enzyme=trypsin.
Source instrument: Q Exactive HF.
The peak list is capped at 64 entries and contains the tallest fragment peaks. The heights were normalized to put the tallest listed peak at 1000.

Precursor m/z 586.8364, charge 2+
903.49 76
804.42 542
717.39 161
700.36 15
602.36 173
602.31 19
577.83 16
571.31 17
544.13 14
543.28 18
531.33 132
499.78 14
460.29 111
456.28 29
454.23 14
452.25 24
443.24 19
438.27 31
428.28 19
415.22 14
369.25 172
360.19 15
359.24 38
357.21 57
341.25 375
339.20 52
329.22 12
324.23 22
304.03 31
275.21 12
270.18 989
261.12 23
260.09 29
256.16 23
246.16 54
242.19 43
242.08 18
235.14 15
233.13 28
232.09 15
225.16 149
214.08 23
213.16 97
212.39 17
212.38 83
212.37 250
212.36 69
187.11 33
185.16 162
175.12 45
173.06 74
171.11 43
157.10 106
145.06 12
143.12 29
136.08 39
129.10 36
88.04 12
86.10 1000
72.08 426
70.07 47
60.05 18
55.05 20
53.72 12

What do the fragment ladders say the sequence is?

The 2+ precursor at m/z 586.8364 corresponds to a neutral mass of 1171.658 Da.

The y ions, taken from the C-terminus, build up from water plus a proton (19.018):
y1 175.12: +156.10 = R
y2 246.16: +71.04 = A
y3 359.24: +113.08 = L/I
y4 460.29: +101.05 = T
y5 531.33: +71.04 = A
y6 602.36: +71.03 = A
y7 717.39: +115.03 = D
y8 804.42: +87.03 = S
y9 903.49: +99.07 = V
From the last y ion to the intact peptide (MH+): 269.18 = maybe L/I + R; order not shown

b ladder, starting at 1.007 for a proton, read from the N-terminus:
b? 157.10: +156.09 = maybe R, or G + V; order not shown
b? 270.18: +113.08 = L/I
b? 369.25: +99.07 = V
b? 456.28: +87.03 = S
b? 571.31: +115.03 = D

Partial sequence: [156.09]LVSDAATLAR. L = Leu or Ile.

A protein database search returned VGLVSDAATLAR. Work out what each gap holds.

Gap 156.09 -> VG (156.090)
The peptide's calculated mass is 1171.656 Da.

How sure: 99%
What each peak is: imm S = 60.05, imm V = 72.08, imm L/I = 86.10, imm D = 88.04, a2 = 129.10, internal GL-CO = 143.12, b2 = 157.10, internal GL = 171.11, y1 = 175.12, internal LV-CO = 185.16, internal VS = 187.11, internal LV = 213.16, a3 = 242.19, y2 = 246.16, b3 = 270.18, a4 = 341.25, internal GLVS = 357.21, y3 = 359.24, b4 = 369.25, internal LVSD = 415.22, a5 = 428.28, b5-H2O = 438.27, y9-H2O(2+) = 443.24, y9(2+) = 452.25, b5 = 456.28, y4 = 460.29, y10-H2O(2+) = 499.78, y5 = 531.33, b6 = 571.31, parent-H2O(2+) = 577.83, y6 = 602.36, y7-NH3 = 700.36, y7 = 717.39, y8 = 804.42, y9 = 903.49